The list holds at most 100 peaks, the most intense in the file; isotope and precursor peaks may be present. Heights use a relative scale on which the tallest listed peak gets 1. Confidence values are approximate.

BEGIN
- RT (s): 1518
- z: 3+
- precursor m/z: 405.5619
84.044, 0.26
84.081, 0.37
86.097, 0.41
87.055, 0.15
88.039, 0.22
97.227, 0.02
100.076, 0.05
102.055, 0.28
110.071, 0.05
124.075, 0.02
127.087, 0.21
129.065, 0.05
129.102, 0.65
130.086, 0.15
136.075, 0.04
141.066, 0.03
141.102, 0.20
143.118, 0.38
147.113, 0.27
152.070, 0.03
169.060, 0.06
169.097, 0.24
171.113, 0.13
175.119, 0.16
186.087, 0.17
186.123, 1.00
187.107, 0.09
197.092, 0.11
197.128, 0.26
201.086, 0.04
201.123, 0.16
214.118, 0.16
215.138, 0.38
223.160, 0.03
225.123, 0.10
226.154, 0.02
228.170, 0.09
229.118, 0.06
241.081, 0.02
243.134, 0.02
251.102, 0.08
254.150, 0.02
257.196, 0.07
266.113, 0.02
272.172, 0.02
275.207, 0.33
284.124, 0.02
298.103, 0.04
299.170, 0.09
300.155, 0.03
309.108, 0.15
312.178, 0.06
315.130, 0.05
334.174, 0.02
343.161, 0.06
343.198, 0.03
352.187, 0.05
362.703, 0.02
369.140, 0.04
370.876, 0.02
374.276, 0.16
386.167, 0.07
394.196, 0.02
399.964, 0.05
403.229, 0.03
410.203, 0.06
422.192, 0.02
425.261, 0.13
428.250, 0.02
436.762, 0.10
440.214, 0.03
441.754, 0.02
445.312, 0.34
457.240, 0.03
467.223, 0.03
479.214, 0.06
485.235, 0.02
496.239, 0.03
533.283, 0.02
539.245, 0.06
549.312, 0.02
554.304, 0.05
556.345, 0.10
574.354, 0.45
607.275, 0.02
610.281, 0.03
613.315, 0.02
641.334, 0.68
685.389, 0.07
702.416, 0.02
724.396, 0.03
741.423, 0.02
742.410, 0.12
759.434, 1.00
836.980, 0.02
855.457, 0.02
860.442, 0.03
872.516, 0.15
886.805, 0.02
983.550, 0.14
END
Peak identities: 84.044 is imm E-H2O; 84.081 is imm K-NH3; 86.097 is imm L/I; 87.055 is a1; 102.055 is imm E; 129.102 is y1-H2O; 130.086 is y1-NH3; 143.118 is int(LG-CO); 147.113 is y1; 171.113 is int(LG); 186.087 is int(GQ); 186.123 is a2; 197.092 is b2-NH3; 201.086 is int(EA); 201.123 is int(VE-CO); 214.118 is b2; 215.138 is int(EL-CO); 223.160 is y4²⁺; 225.123 is int(EL-H2O); 228.170 is int(VK); 229.118 is int(VE); 243.134 is int(EL); 257.196 is y2-H2O; 275.207 is y2; 299.170 is int(LGQ); 300.155 is int(ELG); 315.130 is int(GQE); 343.161 is b3; 343.198 is y6-NH3²⁺; 374.276 is y3; 386.167 is int(GQEA); 428.250 is y8-NH3²⁺; 436.762 is y8²⁺; 445.312 is y4; 496.239 is b5-NH3; 556.345 is y5-H2O; 574.354 is y5; 685.389 is y6-NH3; 702.416 is y6; 741.423 is y7-H2O; 742.410 is y7-NH3; 759.434 is y7; 872.516 is y8; 983.550 is y9-H2O
Match: NVELGQEAVKK
Certainty: 0.99
Lower-ranked matches: none close
Formula: C52H91N15O18 | Precursor error: -2.3 ppm | Bond coverage: 9 of 10 | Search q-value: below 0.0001 | Organism: Schistosoma mansoni | Order not fixed by the main ion series: N1-V2

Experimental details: Sample organism: Schistosoma mansoni. The protease used was trypsin. Acquisition instrument: Q Exactive HF.